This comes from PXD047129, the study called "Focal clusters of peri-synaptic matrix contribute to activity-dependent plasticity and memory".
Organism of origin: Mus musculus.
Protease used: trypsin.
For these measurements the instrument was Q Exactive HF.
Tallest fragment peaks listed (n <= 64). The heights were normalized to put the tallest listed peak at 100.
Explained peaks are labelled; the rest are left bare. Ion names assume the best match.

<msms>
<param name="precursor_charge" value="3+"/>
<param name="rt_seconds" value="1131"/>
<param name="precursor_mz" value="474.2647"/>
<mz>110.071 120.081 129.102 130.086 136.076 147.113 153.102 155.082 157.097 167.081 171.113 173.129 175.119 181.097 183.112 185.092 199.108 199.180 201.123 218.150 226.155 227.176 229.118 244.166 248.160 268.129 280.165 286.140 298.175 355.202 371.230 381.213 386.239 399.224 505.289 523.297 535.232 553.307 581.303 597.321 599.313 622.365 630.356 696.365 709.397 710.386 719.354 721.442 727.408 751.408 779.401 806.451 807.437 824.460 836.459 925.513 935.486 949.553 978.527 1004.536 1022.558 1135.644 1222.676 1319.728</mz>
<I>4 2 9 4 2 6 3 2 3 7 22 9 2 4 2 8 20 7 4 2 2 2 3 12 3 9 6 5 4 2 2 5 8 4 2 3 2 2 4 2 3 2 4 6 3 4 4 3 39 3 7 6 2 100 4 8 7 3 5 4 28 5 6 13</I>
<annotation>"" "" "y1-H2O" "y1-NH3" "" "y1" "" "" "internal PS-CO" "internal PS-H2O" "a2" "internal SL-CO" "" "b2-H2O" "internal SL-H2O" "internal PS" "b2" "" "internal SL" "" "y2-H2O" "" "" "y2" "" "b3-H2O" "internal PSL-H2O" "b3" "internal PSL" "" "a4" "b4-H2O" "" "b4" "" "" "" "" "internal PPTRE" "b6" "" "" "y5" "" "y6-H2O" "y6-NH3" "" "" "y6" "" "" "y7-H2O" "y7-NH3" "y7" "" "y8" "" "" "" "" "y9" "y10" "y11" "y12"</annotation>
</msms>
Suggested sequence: TPSLPTPPTREPK 99%
Modified residues: none
Calculated monoisotopic mass: 1419.7722 Da
Mass error: +0.1 ppm
Measured neutral mass: 1419.772 Da
Order not shown by the fragments: T9-E11